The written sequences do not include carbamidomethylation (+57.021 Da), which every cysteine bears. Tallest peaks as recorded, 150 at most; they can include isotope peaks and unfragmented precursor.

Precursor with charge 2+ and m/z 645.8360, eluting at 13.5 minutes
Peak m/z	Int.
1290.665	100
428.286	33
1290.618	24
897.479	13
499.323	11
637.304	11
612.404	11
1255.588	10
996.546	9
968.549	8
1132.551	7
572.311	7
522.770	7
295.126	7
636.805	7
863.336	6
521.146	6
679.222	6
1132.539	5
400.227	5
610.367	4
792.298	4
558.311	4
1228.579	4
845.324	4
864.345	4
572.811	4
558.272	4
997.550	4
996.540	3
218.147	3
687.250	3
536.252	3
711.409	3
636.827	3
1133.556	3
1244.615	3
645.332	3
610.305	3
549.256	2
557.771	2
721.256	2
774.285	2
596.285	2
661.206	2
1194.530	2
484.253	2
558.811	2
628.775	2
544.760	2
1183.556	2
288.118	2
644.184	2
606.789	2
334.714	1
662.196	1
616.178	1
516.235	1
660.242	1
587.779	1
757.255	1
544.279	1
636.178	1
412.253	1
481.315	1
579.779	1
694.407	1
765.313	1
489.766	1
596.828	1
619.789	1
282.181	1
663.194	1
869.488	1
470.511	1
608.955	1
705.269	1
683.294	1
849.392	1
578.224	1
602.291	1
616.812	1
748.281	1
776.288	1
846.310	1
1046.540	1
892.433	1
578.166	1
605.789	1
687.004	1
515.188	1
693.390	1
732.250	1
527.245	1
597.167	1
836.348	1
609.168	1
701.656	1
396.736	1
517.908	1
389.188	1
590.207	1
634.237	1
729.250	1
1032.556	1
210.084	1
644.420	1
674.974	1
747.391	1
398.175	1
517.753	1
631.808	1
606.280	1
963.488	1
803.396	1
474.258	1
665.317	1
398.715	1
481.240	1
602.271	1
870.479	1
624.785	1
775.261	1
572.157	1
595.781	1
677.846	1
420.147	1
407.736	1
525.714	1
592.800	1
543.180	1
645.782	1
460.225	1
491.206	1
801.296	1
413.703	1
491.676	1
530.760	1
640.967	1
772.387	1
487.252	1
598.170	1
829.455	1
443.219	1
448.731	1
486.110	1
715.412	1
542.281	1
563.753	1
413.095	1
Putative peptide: KRDPITGEVFE
Assignment confidence: 90%
Modified residues: none; Elemental formula: C57H91N15O19; Mass error: -3.2 ppm; Bonds covered: 6 of 10; Protein match: C-22 sterol desaturase ERG5 (ERG5, P54781); Taxon: Saccharomyces cerevisiae; Measured neutral mass: 1289.657 Da; Order not fixed by the main ion series: K1-D3, P4-I5, G7-E8
Explained peaks: 295.126 [y2+], 400.227 [b3+], 489.766 [b9-H2O++], 572.311 [b10++], 572.811 [b10++ isotope], 610.367 [b5+], 636.827 [precursor-H2O++], 711.409 [b6+], 869.488 [a8+], 897.479 [b8+], 968.549 [a9+], 996.546 [b9+], 997.550 [b9+ isotope], 1290.665 [precursor+]

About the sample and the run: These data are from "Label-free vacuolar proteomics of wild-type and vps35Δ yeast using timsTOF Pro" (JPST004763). Sampled organism(s): Saccharomyces cerevisiae. Vacuoles were isolated from wild-type and vps35 deletion Saccharomyces cerevisiae grown to stationary phase and analysed by label-free proteomics. The aim was to identify retromer cargoes that accumulate in vacuoles when the retromer subunit Vps35 is missing. Recorded for this sample: strain: BY4741; material: isolated vacuoles; genotype: vps35 deletion; time: stationary phase. Peptides were generated by digestion with trypsin. Mass spectrometer: timsTOF Pro.